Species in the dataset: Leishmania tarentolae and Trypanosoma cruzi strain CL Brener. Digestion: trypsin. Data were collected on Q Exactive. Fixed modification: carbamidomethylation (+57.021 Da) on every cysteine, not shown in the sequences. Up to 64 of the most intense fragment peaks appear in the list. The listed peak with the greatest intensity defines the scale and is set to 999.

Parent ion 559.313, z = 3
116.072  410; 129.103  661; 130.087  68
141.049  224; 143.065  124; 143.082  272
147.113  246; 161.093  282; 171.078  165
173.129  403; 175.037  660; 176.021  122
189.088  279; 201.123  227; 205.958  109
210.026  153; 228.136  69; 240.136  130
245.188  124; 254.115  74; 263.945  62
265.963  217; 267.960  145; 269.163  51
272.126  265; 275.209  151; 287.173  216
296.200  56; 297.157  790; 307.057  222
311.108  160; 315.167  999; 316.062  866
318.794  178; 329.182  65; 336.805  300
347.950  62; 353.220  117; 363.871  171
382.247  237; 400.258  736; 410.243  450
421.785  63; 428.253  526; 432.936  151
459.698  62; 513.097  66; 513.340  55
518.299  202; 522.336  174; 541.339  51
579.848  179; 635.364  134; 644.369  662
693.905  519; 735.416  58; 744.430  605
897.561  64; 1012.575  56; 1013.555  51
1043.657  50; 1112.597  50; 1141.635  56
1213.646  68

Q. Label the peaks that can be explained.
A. y1-H2O 129.103, y1-NH3 130.087, y1 147.113, a2 161.093, b2-H2O 171.078, b2 189.088, b3-H2O 272.126, y2 275.209, y9++ 522.336, y10++ 579.848, y11-H2O++ 635.364, y11++ 644.369, y12++ 693.905, y13++ 744.430, y9 1043.657

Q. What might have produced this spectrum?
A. STTVEDGTLRDILKK, probability 0.99

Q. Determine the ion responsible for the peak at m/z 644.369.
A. Peak at m/z 644.369, assigned y11++: the last 11 residues (EDGTLRDILKK), charge 2+.

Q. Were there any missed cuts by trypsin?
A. The enzyme failed to cut after R10 and K14, giving a count of 2.

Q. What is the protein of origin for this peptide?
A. Eukaryotic translation initiation factor 3 subunit 7-like protein, putative (Tc00.1047053506943.160, Q4DCN0, Trypanosoma cruzi), residues 181 to 195; the same sequence is also encoded elsewhere (other genes: 1).